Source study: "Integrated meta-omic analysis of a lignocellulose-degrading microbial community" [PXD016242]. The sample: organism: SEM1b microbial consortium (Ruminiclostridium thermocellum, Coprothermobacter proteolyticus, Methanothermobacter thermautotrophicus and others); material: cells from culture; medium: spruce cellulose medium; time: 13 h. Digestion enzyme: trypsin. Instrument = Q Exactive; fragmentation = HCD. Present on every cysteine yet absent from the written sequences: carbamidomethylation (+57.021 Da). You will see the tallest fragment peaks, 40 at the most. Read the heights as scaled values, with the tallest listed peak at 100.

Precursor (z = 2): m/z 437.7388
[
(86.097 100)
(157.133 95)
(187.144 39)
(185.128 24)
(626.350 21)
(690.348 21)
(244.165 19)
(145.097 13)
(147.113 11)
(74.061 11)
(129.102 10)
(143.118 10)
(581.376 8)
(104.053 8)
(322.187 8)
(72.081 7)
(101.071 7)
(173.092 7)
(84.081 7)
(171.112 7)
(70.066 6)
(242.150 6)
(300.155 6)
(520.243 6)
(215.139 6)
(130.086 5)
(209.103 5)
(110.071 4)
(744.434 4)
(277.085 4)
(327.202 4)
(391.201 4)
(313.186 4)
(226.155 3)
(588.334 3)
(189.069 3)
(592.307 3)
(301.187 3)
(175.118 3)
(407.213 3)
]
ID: ALGIEM[Oxidation]PK
Estimated confidence: 99%
Lower-ranked matches: none found
Formula: C38H67N9O12S | Precursor mass error: +0.1 ppm | Intensity explained: 73% | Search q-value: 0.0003 | Protein's organism: Coprothermobacter proteolyticus | Precursor neutral mass: 873.463 Da | Order not fixed by the main ion series: A1-L2
Fragment annotation: 70.066 -> Imm-P, 84.081 -> Imm-K-NH3, 86.097 -> Imm-L/I, 104.053 -> Imm-M, 129.102 -> y1-H2O, 130.086 -> y1-NH3, 143.118 -> internal LG-CO, 147.113 -> y1, 157.133 -> a2, 171.112 -> internal LG, 185.128 -> b2, 226.155 -> y2-H2O, 242.150 -> b3, 244.165 -> y2, 277.085 -> internal EM[Oxidation], 300.155 -> internal GIE, 327.202 -> y3-CH4SO, 391.201 -> y3, 520.243 -> y4, 626.350 -> y6-CH4SO, 690.348 -> y6